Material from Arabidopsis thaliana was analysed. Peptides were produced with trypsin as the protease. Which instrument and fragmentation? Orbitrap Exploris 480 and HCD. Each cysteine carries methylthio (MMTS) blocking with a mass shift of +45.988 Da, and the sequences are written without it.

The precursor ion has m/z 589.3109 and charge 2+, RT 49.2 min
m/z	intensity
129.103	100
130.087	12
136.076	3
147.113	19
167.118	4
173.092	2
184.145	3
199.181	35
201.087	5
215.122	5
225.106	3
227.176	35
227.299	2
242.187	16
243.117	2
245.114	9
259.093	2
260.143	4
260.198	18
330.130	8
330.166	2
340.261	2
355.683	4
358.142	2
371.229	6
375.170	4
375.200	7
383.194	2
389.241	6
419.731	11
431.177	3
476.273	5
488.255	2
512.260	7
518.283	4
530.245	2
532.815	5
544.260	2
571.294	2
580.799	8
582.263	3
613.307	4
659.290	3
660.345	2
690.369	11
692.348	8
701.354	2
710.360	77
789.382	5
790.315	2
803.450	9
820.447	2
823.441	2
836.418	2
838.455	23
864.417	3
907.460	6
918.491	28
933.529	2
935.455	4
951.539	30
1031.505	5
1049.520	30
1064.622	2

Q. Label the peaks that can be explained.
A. y1-H2O at 129.10; y1-NH3 at 130.09; y1 at 147.11; y2-H2O at 242.19; b2-NH3 at 243.12; b2 at 260.14; y2 at 260.20; int. AEE at 330.13; int. DLT at 330.17; b3-NH3 at 358.14; y3-H2O at 371.23; b3 at 375.17; y3 at 389.24; int. TAEE at 431.18; b4 at 488.26; y4 at 518.28; b5-H2O at 571.29; p-NH3^2+ at 580.80; b6 at 660.35; y6 at 690.37; b7 at 789.38; y7 at 803.45; b9 at 1031.51; y9 at 1049.52

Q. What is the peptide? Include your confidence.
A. KMDLTAEELK
Match confidence: almost certain, 99%

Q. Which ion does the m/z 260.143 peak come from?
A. The peak at m/z 260.143 comes from b2, that is, the first 2 residues (KM), charge 1+.